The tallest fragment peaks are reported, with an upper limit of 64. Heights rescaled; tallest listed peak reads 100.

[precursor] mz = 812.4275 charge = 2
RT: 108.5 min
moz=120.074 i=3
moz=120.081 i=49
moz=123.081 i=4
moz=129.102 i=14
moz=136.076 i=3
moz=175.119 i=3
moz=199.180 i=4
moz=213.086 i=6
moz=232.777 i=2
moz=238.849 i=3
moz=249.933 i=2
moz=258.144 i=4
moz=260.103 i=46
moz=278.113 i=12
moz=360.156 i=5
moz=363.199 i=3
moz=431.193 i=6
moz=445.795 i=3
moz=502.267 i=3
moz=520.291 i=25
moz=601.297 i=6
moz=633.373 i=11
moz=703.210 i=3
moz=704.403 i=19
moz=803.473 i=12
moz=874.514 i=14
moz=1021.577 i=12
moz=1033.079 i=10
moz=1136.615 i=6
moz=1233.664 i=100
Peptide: [Carbamyl]-SFIPDFAVAIPTFR (prob. 0.99)
Formula: C78H114N18O20 | Mass error: -3.2 ppm | Matched intensity: 85% | Protein's organism: Homo sapiens | Observed mass: 1622.840 Da | Order not fixed by the main ion series: S1-F2, P11-F13
Ion assignments: 120.081 is imm F | 175.119 is y1+ | 213.086 is int(PD) | 260.103 is b2-H2O+ | 278.113 is b2+ | 360.156 is int(PDF) | 363.199 is a3+ | 431.193 is int(PDFA) | 520.291 is y4+ | 601.297 is int(PDFAVA) | 633.373 is y5+ | 704.403 is y6+ | 803.473 is y7+ | 874.514 is y8+ | 1021.577 is y9+ | 1136.615 is y10+ | 1233.664 is y11+

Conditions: Sample: Homo sapiens. Sample details: material: lung tissue; clinical group: adjacent non-malignant lung tissue; method: nanoLC-MS/MS, Q Exactive Plus, data-dependent, label-free. Dissociation method: HCD.